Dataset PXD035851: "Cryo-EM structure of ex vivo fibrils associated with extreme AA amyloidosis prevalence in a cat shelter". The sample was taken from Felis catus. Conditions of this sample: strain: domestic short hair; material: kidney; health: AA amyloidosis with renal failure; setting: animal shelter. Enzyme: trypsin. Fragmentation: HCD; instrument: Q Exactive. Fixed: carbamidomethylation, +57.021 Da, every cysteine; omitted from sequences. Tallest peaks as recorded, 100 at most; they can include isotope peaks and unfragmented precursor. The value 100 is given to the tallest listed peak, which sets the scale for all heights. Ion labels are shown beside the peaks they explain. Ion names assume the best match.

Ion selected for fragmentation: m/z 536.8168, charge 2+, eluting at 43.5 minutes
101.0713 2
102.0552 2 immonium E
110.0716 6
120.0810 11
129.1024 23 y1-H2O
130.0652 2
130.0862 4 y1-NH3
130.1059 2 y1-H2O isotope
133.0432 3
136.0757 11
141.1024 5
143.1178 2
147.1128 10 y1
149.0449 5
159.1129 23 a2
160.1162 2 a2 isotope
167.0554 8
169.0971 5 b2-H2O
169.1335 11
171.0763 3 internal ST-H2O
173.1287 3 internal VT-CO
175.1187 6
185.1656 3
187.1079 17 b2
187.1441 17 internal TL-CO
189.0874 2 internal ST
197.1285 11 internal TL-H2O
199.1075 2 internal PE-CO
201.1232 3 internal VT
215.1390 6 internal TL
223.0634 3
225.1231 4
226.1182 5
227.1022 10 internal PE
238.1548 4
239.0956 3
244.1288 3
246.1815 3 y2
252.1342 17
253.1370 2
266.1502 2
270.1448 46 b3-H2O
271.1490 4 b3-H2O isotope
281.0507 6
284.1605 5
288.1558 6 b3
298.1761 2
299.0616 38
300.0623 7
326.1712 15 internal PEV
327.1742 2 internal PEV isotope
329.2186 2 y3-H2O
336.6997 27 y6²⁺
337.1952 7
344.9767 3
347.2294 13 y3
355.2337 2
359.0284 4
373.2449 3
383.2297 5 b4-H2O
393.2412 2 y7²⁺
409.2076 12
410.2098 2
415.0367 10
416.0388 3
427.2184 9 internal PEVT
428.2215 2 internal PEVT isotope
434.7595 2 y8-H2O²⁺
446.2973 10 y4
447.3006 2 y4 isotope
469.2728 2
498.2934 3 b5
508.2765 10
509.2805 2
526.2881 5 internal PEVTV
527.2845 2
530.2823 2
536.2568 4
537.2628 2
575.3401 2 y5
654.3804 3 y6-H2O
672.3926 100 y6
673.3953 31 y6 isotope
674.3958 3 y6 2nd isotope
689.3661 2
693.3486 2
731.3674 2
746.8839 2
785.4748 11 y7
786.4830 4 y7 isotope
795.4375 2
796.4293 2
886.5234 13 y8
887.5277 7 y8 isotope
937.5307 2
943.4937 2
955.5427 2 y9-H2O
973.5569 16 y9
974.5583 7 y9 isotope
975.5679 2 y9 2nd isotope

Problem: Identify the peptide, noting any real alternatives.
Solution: VSTLPEVTVK (99%)